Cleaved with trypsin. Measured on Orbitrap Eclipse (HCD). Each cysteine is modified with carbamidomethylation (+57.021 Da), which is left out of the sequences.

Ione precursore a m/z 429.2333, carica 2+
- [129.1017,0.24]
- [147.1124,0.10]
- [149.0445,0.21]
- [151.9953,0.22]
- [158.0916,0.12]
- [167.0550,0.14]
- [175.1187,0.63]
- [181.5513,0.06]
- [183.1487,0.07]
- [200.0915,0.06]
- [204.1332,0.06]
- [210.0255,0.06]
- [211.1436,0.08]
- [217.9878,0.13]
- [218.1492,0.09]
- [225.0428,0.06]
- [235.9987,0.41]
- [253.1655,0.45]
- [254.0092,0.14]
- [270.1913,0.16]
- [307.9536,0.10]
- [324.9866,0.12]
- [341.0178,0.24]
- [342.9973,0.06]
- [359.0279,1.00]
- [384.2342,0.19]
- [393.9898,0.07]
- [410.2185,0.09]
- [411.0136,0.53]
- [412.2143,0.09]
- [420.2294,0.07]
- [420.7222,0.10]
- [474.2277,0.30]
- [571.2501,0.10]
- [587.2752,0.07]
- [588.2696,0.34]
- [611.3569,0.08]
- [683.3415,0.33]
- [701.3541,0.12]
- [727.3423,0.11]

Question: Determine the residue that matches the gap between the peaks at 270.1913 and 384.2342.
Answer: The spacing comes out at 114.0429. That corresponds to asparagine (N), residue mass 114.0429.

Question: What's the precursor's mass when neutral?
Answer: First m/z − 1.00728, then × 2: 856.452 Da.

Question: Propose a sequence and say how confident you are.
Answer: LRNPSDR [probable]

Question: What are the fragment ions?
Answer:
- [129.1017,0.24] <unknown>
- [147.1124,0.10] <unknown>
- [149.0445,0.21] <unknown>
- [151.9953,0.22] <unknown>
- [158.0916,0.12] <y1-NH3>
- [167.0550,0.14] <unknown>
- [175.1187,0.63] <y1>
- [181.5513,0.06] <unknown>
- [183.1487,0.07] <unknown>
- [200.0915,0.06] <unknown>
- [204.1332,0.06] <unknown>
- [210.0255,0.06] <unknown>
- [211.1436,0.08] <unknown>
- [217.9878,0.13] <unknown>
- [218.1492,0.09] <unknown>
- [225.0428,0.06] <unknown>
- [235.9987,0.41] <unknown>
- [253.1655,0.45] <b2-NH3>
- [254.0092,0.14] <unknown>
- [270.1913,0.16] <b2>
- [307.9536,0.10] <unknown>
- [324.9866,0.12] <unknown>
- [341.0178,0.24] <unknown>
- [342.9973,0.06] <unknown>
- [359.0279,1.00] <unknown>
- [384.2342,0.19] <b3>
- [393.9898,0.07] <unknown>
- [410.2185,0.09] <unknown>
- [411.0136,0.53] <unknown>
- [412.2143,0.09] <unknown>
- [420.2294,0.07] <precursor-H2O(2+)>
- [420.7222,0.10] <precursor-NH3(2+)>
- [474.2277,0.30] <y4>
- [571.2501,0.10] <y5-NH3>
- [587.2752,0.07] <unknown>
- [588.2696,0.34] <y5>
- [611.3569,0.08] <unknown>
- [683.3415,0.33] <b6>
- [701.3541,0.12] <unknown>
- [727.3423,0.11] <y6-NH3>

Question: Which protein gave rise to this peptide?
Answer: Vesicle-associated membrane protein-associated protein A (VAPA, Q9P0L0), residues 39 to 45.

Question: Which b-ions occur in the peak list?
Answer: b2, b3 and b6.

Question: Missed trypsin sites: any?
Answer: The number of missed sites is 1: after R2.